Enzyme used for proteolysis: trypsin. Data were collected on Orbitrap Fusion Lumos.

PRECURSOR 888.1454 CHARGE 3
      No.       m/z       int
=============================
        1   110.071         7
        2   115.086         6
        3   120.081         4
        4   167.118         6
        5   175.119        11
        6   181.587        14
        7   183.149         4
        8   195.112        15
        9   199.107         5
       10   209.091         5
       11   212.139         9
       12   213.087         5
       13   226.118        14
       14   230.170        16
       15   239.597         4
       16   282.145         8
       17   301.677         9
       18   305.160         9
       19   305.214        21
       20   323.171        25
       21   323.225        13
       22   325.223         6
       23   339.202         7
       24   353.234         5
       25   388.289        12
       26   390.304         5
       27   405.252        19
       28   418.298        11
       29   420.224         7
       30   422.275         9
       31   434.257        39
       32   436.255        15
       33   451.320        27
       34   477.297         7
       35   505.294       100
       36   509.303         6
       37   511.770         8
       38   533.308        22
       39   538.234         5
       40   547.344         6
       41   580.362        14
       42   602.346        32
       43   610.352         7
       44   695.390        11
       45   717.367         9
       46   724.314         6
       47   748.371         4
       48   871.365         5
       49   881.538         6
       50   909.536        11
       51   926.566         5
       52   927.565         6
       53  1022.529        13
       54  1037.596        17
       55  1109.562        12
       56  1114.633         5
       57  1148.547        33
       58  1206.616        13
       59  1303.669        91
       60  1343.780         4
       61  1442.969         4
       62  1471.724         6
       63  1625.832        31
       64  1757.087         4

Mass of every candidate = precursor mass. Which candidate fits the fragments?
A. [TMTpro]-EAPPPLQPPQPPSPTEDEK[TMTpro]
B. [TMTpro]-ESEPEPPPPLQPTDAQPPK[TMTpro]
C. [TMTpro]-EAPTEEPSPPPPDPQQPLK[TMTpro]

[TMTpro]-EAPPPLQPPQPPSPTEDEK[TMTpro], choice A. Matching b and y ions: 14 for A, 2 for B and 4 for C.

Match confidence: 0.99
Peaks accounted for: 167.118 = PP-CO internal, 195.112 = PP internal, 199.107 = PT internal, 226.118 = QP internal, 282.145 = PPS internal, 305.214 = tag ion, 323.171 = QPP internal, 339.202 = PLQ internal, 405.252 = PPPL internal, 420.224 = PPQP internal, 434.257 = b1, 436.255 = PPLQ internal, 451.320 = y1, 477.297 = a2, 505.294 = b2, 511.770 = y6(2+), 533.308 = PPPLQ internal, 580.362 = y2, 602.346 = b3, 695.390 = y3, 881.538 = a6, 909.536 = b6, 1022.529 = y6, 1037.596 = b7, 1109.562 = y7, 1206.616 = y8, 1303.669 = y9, 1625.832 = y12